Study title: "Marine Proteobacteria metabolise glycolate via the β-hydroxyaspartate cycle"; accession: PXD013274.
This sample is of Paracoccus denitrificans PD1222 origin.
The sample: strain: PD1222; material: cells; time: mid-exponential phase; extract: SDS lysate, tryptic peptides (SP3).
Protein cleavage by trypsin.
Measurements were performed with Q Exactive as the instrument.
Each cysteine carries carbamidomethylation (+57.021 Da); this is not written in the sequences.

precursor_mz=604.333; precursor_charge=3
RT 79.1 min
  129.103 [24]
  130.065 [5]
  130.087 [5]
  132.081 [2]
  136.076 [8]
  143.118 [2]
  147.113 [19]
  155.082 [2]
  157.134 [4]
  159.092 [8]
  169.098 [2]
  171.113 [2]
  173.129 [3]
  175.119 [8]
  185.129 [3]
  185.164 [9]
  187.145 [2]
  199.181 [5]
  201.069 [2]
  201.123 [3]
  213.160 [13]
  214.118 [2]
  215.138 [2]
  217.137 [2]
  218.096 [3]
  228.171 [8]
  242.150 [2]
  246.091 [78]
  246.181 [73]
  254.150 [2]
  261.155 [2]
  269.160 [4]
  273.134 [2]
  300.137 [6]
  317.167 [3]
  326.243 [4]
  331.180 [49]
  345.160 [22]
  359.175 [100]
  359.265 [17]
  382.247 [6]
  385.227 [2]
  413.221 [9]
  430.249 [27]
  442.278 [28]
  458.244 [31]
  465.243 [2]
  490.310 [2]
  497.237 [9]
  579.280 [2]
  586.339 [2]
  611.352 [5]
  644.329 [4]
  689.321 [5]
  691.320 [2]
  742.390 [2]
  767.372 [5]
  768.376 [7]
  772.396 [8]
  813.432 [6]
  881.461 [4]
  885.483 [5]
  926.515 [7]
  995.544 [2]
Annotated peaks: 175.12 (y(1) +R) | 442.28 (y(4) +PGL) | 772.40 (y(7) +QSD) | 885.48 (y(8) +L) | 611.35 (b(6)) | 742.39 (b(7) +M) | 813.43 (b(8) +A) | 926.52 (b(9) +L) | 269.16 (b(3)-H2O)
Ranking:
1) KSAPQVMALLQSDPGLR	strong
Modifications: none
Molecular formula: C78H135N23O24S
Cleavages seen: 7 of 16
Protein: DSBA oxidoreductase (Pden_3792, A1B8L4)
Residues whose order the peaks leave open: K1-V6, Q11-D13, P14-L16